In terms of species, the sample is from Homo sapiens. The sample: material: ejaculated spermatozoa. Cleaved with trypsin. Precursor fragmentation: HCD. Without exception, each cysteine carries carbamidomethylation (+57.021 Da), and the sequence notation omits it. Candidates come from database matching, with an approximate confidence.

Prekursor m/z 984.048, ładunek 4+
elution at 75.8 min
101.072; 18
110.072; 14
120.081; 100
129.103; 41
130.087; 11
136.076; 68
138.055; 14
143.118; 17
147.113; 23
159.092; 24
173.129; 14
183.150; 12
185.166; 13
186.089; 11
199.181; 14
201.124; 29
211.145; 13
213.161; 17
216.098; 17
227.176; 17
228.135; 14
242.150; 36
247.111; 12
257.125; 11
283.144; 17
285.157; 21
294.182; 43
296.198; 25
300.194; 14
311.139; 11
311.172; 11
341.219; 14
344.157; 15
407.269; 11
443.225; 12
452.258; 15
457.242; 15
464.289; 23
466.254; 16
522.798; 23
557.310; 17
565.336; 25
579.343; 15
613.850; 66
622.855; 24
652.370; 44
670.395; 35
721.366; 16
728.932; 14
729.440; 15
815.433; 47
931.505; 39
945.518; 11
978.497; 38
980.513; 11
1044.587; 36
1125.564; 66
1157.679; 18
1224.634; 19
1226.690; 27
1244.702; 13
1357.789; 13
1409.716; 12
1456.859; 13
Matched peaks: imm. Q = 101.07; imm. F = 120.08; y_1-H2O = 129.10; y_1-NH3 = 130.09; imm. Y = 136.08; y_1 = 147.11; internal-IS-CO = 173.13; internal-PI-CO = 183.15; internal-IV-CO = 185.17; internal-NA = 186.09; internal-II-CO = 199.18; internal-IS = 201.12; internal-PI = 211.15; internal-IV = 213.16; internal-SQ = 216.10; internal-II = 227.18; internal-IN = 228.14; internal-LQ = 242.15; internal-QQ = 257.13; internal-FY-CO = 283.14; internal-GIN = 285.16; y_2 = 294.18; internal-SIV = 300.19; internal-FY = 311.14; internal-VLQ = 341.22; internal-SQQ = 344.16; y_3 = 407.27; internal-QLSQ = 457.24; y_4 = 464.29; b_8^2 = 466.25; b_9^2 = 522.80; y_5 = 565.34; b_10^2 = 579.34; b_11-H2O^2 = 613.85; b_11^2 = 622.86; y_6 = 652.37; b_12-H2O^2 = 670.40; b_6 = 721.37; b_13^2 = 728.93; b_13^2+i = 729.44; y_7 = 815.43; b_8 = 931.51; y_8 = 978.50; b_9 = 1044.59; y_9 = 1125.56; b_10 = 1157.68; y_10 = 1224.63; b_11-H2O = 1226.69; b_11 = 1244.70; b_12 = 1357.79; y_12 = 1409.72; b_13 = 1456.86
What it could be: {"VSSYRQPIIISIVLQLSQQLSGINAVFYYSTGIFK": "very strong, 99%"}
Mods: none; Theoretical neutral mass: 3932.1452 Da; Order taken from the database: V1-Q6, P7-I8, L14-I23, N24-A25